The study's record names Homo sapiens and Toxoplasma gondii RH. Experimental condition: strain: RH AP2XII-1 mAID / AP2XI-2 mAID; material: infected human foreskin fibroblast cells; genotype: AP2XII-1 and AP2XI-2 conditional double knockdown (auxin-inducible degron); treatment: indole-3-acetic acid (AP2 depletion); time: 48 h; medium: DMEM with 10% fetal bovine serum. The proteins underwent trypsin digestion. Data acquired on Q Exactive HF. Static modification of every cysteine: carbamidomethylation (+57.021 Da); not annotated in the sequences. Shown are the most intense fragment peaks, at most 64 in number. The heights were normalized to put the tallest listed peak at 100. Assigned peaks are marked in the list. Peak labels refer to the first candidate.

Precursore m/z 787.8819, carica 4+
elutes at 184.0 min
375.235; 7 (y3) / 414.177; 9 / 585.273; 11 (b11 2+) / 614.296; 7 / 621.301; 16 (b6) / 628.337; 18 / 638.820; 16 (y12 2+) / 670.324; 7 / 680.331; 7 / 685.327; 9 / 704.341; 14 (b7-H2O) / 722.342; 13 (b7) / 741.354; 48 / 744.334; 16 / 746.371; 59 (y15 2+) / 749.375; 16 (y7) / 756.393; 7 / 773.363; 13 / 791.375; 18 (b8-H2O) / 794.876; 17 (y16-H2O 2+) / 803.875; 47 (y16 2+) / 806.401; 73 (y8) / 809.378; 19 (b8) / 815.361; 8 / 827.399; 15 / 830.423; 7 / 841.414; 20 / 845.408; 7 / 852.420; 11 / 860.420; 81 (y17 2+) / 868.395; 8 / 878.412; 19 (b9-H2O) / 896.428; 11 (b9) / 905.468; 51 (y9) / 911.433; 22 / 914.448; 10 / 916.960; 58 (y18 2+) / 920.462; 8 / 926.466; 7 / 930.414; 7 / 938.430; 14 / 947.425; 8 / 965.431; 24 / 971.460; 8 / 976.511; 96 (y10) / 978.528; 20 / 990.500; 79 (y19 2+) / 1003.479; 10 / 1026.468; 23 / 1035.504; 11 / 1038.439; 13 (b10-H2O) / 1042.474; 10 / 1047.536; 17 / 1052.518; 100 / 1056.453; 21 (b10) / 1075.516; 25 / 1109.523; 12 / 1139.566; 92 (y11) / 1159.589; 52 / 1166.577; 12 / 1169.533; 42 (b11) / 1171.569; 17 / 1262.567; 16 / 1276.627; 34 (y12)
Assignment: EHSAPVTSSCLFLLDSGAHYAVGGTTDVTR
Reliability: 99%
Modified residues: only the fixed ones; Calculated mass: 3147.4931 Da; Mass error: +1.7 ppm; Share of listed intensity explained: 59%; Backbone bonds with an ion: 17 of 29; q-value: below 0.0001